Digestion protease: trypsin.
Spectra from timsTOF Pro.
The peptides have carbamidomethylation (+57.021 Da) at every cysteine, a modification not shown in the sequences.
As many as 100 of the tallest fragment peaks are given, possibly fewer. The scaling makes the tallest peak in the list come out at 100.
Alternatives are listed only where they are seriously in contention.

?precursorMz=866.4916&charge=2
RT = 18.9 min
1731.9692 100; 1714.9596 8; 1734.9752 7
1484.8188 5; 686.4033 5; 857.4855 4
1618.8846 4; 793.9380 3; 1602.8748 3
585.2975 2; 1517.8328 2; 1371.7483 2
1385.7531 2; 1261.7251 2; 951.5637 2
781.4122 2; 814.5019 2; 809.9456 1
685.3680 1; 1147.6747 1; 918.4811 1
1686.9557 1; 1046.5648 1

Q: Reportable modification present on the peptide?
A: Modifications to report: none.

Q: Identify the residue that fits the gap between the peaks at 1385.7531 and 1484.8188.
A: The gap equals 99.0657 and corresponds to valine (V), which has a residue mass of 99.0684.

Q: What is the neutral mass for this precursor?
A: The value is 1730.969 Da, the product of (m/z − 1.00728) and 2.

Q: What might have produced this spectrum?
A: LTQQNPVHKPIEVTK (prob. 0.99)

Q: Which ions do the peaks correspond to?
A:
ion	m/z
b5	585.30
y6	686.40
b7	781.41
y14^2+	809.95
y7	814.50
prec-18^2+	857.49
b8	918.48
y8	951.56
b9	1046.56
y10	1147.67
y11	1261.73
y12-18	1371.75
b12	1385.75
b13	1484.82
y13	1517.83
y14	1618.88
prec	1731.97

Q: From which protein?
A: Complement C5-like (LOC113080102, A0A6P6NJ04, Carassius auratus), residues 1339 to 1353; it is shared, with other genes numbering 8.

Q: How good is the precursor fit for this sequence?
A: Error in ppm: +0.4 (calculated m/z 866.4912).